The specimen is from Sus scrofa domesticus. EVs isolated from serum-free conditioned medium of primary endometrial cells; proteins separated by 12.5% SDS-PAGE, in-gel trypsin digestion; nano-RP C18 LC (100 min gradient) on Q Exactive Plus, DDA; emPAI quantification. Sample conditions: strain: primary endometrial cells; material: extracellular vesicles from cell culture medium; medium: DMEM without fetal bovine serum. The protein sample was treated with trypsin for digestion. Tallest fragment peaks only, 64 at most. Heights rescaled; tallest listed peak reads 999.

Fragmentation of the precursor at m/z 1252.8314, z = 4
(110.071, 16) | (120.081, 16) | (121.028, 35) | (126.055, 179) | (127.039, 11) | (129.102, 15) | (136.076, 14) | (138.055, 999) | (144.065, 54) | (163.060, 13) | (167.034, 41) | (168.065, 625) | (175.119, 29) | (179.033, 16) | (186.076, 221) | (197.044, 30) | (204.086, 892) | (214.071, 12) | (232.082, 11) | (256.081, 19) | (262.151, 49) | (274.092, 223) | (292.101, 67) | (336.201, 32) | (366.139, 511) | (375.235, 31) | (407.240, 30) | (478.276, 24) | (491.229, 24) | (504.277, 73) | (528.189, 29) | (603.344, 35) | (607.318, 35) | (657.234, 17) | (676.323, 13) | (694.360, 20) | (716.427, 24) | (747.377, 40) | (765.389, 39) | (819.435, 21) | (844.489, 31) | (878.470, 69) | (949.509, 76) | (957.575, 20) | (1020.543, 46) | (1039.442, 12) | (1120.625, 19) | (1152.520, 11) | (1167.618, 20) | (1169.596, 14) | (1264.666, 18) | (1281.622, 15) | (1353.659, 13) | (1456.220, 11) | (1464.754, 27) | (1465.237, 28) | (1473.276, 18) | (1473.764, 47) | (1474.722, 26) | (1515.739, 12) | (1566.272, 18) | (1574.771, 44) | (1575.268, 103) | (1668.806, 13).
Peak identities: no ion series assigned
ID: none found
Neutral mass: 5007.296 Da